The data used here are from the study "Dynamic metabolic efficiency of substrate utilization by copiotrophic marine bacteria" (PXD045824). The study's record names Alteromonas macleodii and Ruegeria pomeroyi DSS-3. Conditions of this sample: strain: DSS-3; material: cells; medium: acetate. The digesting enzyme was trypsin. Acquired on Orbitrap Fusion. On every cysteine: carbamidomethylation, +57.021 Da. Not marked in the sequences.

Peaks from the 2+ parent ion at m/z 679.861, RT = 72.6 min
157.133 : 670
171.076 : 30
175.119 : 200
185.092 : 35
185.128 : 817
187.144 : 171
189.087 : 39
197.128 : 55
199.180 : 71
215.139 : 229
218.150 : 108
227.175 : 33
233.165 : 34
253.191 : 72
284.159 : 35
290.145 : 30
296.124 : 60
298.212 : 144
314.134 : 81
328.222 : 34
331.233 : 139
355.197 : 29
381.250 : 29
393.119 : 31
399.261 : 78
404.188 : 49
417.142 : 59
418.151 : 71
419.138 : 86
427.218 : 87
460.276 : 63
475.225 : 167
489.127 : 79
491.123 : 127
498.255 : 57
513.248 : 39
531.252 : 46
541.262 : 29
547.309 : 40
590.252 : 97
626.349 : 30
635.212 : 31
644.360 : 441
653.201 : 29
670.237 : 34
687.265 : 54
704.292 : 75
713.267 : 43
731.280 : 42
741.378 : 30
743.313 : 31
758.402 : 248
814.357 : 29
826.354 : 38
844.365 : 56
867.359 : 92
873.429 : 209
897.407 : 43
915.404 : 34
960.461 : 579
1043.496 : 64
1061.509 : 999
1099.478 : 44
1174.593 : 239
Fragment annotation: 218.150 is y2 +AK, 331.233 is y3 +L, 460.276 is y4 +E, 547.309 is y5 +S, 644.360 is y6 +P, 758.402 is y7 +N, 873.429 is y8 +D, 960.461 is y9 +S, 1061.509 is y10 +T, 1174.593 is y11 +I, 185.128 is b2 +AL, 298.212 is b3 +I, 399.261 is b4 +T, 626.349 is y6-H2O, 741.378 is y7-NH3, 1043.496 is y10-H2O, 381.250 is b4-H2O, 157.133 is a2, 171.076 is internal-TS-H2O, 185.092 is internal-PS, 187.144 is internal-IT-CO, 189.087 is internal-TS, 197.128 is internal-IT-H2O, 199.180 is internal-LI-CO, 215.139 is internal-IT, 227.175 is internal-LI, 296.124 is internal-PSE-H2O, 314.134 is internal-PSE, 328.222 is internal-LIT, 427.218 is internal-PSEL, 498.255 is internal-PSELA
Putative peptide: ALITSDNPSELAK (very strong)
Molecular formula: C58H99N15O22; Theoretical neutral mass: 1357.7089 Da; Share of listed intensity explained: 75%; Protein match: Chromosome partitioning protein parB (parB, Q5LWG0); Protein positions: 195-207; Organism: Ruegeria pomeroyi; Measured neutral mass: 1357.707 Da; Residues whose order the peaks leave open: A1-L2, A12-K13